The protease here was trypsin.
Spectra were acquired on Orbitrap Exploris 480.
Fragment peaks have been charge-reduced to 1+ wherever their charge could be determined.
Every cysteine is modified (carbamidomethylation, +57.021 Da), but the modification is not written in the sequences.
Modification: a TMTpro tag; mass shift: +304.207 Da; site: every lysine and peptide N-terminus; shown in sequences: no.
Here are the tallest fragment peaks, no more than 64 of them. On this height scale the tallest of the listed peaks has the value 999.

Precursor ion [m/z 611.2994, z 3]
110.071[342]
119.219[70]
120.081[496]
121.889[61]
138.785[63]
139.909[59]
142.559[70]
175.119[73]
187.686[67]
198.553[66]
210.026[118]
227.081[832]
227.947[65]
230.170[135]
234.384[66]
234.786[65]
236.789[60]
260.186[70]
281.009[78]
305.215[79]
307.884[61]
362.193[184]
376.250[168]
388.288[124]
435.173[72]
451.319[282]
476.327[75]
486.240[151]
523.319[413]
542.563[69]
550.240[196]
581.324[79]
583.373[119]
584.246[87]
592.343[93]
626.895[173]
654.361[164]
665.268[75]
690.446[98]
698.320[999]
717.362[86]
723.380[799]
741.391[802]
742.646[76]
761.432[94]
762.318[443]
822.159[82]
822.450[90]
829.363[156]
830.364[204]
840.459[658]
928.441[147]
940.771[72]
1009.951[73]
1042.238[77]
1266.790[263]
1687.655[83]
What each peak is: y1+ +R = 175.12; y4+ +NM[+15.9949]N = 550.24; y5+ +D = 665.27; y6+ +P = 762.32; b1+ +A = 376.25; b2+ +F = 523.32; b3+ +M = 654.36; b4+ +S = 741.39; b5+ +V = 840.46; y4-CH4SO+ = 486.24; y6-CH4SO+ = 698.32; y7-CH4SO+ = 829.36; b4-H2O+ = 723.38; b5-H2O+ = 822.45; imm. F = 120.08; whole tag = 305.22
Potential peptides:
* AFMSVVMPDNM[+15.9949]NR (prob. 99%)
Mods: oxidation on M11
Share of listed intensity explained: 53%